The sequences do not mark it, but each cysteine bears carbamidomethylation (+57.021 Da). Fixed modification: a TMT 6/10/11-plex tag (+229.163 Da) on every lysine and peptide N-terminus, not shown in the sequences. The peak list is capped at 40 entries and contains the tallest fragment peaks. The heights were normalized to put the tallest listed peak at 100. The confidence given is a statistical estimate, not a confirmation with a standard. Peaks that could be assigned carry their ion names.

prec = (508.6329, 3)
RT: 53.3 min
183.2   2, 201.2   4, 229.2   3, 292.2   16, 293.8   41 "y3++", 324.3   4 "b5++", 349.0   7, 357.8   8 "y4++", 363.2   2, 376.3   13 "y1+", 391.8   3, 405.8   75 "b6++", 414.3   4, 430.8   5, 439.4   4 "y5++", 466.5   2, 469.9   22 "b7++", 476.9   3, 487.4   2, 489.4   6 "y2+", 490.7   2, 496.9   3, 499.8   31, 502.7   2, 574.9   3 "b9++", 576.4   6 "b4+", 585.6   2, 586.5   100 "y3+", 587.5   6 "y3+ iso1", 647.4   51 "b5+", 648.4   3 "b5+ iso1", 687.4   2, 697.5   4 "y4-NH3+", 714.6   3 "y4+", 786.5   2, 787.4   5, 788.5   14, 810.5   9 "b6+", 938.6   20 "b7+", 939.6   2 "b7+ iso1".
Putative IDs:
1. SSTAAYQPIK (confidence 0.99)
Modifications: only the fixed ones; Error: +0.5 ppm; Bond coverage: 6 of 9; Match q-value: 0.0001; Protein: RecQ-like DNA helicase BLM (BLM, P54132); Position in protein: 579-588; Protein's organism: Homo sapiens; Stretches of unproven order: S1-A4

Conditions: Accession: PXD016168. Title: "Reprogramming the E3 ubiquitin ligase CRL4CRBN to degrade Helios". Organism of origin: Homo sapiens. Digestion: trypsin. The peptide ions were fragmented by CID; the mass spectrometer was Orbitrap Fusion Lumos. The fragment scans are low resolution (about ±0.5 m/z).